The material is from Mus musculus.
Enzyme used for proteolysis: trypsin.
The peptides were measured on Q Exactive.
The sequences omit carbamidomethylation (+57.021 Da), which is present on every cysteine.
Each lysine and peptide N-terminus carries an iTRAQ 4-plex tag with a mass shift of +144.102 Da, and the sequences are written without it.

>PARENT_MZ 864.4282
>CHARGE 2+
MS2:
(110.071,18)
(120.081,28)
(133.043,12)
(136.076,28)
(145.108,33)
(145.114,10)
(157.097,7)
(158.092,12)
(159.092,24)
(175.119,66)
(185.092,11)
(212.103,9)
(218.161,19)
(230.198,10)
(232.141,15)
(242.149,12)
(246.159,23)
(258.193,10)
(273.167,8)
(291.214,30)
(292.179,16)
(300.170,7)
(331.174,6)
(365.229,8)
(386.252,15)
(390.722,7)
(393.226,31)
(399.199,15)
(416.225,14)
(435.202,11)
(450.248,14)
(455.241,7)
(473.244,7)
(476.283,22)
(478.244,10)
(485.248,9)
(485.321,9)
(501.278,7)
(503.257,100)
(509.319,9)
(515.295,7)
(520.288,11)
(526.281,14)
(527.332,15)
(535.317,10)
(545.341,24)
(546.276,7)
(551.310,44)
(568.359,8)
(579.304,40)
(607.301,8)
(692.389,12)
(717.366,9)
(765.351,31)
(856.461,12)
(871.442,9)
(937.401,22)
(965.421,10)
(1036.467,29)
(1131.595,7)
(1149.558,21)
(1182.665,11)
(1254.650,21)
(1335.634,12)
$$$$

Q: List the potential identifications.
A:
#1 TFWIVGDFDSPSGR 0.99

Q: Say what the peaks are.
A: F immonium (120.081) | tag ion (145.108) | internal VG (157.097) | y1-NH3 (158.092) | W immonium (159.092) | y1 (175.119) | internal SP (185.092) | a1 (218.161) | y2 (232.141) | b1 (246.159) | internal WI (300.170) | a2 (365.229) | b2 (393.226) | y4-NH3 (399.199) | y4 (416.225) | y5-H2O (485.248) | y5 (503.257) | a3 (551.310) | b3 (579.304) | b4 (692.389) | y7 (765.351) | y9 (937.401) | y10 (1036.467) | y11 (1149.558) | y12 (1335.634)

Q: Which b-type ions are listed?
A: b1, b2, b3 and b4.

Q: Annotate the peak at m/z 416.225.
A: Identity of m/z 416.225: y4 - the last 4 residues (PSGR), charge 1+.

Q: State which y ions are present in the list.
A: y1, y2, y4, y5, y7, y9, y10, y11 and y12.